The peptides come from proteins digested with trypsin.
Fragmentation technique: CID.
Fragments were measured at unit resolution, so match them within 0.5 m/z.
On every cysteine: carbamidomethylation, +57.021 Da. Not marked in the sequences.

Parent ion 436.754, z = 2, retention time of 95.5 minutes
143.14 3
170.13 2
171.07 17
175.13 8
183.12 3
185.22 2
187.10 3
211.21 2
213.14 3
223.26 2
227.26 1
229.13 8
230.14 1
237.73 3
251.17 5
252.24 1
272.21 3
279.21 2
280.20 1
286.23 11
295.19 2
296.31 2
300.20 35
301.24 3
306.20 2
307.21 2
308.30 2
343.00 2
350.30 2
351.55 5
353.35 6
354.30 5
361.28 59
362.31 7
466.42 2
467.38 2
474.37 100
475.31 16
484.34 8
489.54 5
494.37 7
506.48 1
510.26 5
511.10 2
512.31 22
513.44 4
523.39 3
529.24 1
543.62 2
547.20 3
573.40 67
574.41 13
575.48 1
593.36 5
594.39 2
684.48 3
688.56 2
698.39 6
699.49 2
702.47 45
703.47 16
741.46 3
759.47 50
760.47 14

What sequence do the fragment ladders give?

The neutral mass is 871.493 Da for the 2+ precursor at m/z 436.754.

We read the y series from the C-terminus, starting from water plus a proton (19.018):
y1 175.13: +156.11 = R
y2 361.28: +186.15 = W
y3 474.37: +113.09 = L/I
y4 573.40: +99.03 = V
y5 702.47: +129.07 = E
y6 759.47: +57.00 = G
Subtracting the last y ion from MH+: 113.03 = L/I

b series, N-terminal residue first, counted from a proton (1.007):
b2 171.07: +170.06 = a gap that fits A + V, or G + L/I (order open)
b3 300.20: +129.13 = E
b5 512.31: +212.11 = a gap that fits D + P, or L/I + V (order open)
b6 698.39: +186.08 = W
Interval from the last b ion to the full peptide (MH+ less H2O): 156.10 = R

Peptide: LGEVLWR | calculated mass: 871.492 Da. Telling L from I takes more than these masses.

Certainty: secure
Ions assigned: y1 (175.13), y2 (361.28), y3 (474.37), y4 (573.40), y5 (702.47), y6 (759.47), b2 (171.07), b3 (300.20), b5 (512.31), b6 (698.39), y5-18 (684.48), y6-18 (741.46), b5-18 (494.37), a2 (143.14), a3 (272.21), a5 (484.34), y2 isotope (362.31), y3 isotope (475.31), b5 isotope (513.44), y4 isotope (574.41), b6 isotope (699.49), y5 isotope (703.47), y6 isotope (760.47)